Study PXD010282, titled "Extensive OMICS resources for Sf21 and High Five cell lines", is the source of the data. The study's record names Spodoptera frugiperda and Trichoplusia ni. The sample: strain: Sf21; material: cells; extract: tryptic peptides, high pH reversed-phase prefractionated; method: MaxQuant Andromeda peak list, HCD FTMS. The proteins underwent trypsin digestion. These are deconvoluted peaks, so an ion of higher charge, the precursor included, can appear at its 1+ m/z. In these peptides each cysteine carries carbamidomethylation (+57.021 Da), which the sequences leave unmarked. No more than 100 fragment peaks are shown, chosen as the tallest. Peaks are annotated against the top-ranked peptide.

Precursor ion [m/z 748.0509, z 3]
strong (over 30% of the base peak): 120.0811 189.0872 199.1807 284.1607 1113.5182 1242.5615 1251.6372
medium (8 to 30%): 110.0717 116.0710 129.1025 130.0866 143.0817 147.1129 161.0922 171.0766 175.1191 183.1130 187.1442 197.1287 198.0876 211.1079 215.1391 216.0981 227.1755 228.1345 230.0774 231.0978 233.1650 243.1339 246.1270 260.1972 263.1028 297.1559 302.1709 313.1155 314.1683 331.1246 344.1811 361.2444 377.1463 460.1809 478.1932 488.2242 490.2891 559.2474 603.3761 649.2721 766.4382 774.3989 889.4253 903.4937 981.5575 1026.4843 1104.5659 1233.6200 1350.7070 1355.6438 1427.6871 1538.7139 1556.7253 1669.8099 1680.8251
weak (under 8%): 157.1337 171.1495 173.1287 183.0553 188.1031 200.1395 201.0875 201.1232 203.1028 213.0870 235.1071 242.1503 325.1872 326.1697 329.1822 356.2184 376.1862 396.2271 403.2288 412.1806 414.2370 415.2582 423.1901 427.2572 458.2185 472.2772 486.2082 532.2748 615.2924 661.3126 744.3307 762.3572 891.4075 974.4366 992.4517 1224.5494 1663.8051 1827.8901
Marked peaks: Imm-H at 110.0717, Imm-F at 120.0811, y(1)-H2O at 129.1025, y(1)-NH3 at 130.0866, y(1) at 147.1129, a(2) at 161.0922, b(2)-H2O at 171.0766, b(2) at 189.0872, y(2) at 260.1972, b(3)-H2O at 284.1607, b(3) at 302.1709, int DNT-H2O at 313.1155, int IET-H2O at 326.1697, int DNT at 331.1246, int IET at 344.1811, y(3) at 361.2444, int LFD at 376.1862, int FDN at 377.1463, b(4) at 415.2582, y(4)-H2O at 472.2772, int FDNT at 478.1932, int FSNH at 486.2082, y(4) at 490.2891, y(5) at 603.3761, y(6) at 766.4382, y(13)-H2O²⁺ at 774.3989, y(7) at 903.4937, y(9) at 1104.5659, y(10)-H2O at 1233.6200, y(10) at 1251.6372, y(11) at 1350.7070, y(14)-NH3 at 1663.8051, y(14) at 1680.8251, y(15) at 1827.8901
Top hit: STILFDNTVFSNHYIETLK (very strong, 99%)
Calculated monoisotopic mass: 2241.1317 Da
Observed mass: 2241.131 Da